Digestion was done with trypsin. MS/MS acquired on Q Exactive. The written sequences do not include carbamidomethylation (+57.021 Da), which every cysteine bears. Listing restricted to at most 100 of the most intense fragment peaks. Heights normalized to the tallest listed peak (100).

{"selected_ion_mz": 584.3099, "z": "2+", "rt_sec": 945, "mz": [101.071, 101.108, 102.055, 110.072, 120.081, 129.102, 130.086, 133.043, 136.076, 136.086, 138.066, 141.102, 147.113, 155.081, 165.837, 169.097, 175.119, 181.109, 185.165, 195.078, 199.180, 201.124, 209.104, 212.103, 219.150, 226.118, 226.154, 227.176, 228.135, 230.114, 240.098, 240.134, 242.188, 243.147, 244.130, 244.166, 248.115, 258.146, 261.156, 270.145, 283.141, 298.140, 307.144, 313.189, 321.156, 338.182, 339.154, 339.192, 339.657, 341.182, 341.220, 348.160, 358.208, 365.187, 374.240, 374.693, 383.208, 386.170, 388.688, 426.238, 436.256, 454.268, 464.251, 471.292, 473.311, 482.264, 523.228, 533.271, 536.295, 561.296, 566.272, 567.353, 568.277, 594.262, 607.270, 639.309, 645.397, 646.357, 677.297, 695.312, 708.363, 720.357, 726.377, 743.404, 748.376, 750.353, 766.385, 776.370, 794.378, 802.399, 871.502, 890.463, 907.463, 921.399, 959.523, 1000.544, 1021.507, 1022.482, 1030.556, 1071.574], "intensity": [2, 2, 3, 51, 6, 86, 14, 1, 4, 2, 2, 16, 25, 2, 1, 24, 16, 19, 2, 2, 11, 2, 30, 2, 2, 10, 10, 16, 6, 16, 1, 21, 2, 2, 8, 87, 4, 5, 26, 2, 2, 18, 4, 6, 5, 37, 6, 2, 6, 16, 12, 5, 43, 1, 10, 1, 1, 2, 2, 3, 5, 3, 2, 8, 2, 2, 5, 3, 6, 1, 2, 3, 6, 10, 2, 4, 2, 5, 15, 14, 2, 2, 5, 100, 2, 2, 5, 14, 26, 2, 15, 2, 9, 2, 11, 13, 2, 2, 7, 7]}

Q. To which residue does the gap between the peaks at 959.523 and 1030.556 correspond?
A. Subtraction gives 71.033, which matches the residue mass of alanine (A) (71.037).

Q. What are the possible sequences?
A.
- HAGEQATVINK, high

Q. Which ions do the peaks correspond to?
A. 147.113 (y1); 261.156 (y2); 374.240 (y3); 473.311 (y4); 645.397 (y6); 959.523 (y9); 1030.556 (y10); 209.104 (b2); 523.228 (b5); 594.262 (b6); 695.312 (b7); 348.160 (b7^2+); 794.378 (b8); 907.463 (b9); 1021.507 (b10); 129.102 (y1-H2O); 130.086 (y1-NH3); 243.147 (y2-H2O); 244.130 (y2-NH3); 248.115 (b3-H2O); 677.297 (b7-H2O); 339.154 (b7-H2O^2+); 776.370 (b8-H2O); 388.688 (b8-H2O^2+); 181.109 (a2); 566.272 (a6); 766.385 (a8); 386.170 (internal AGEQ); 101.071 (immonium Q); 101.108 (immonium K); 102.055 (immonium E); 110.072 (immonium H)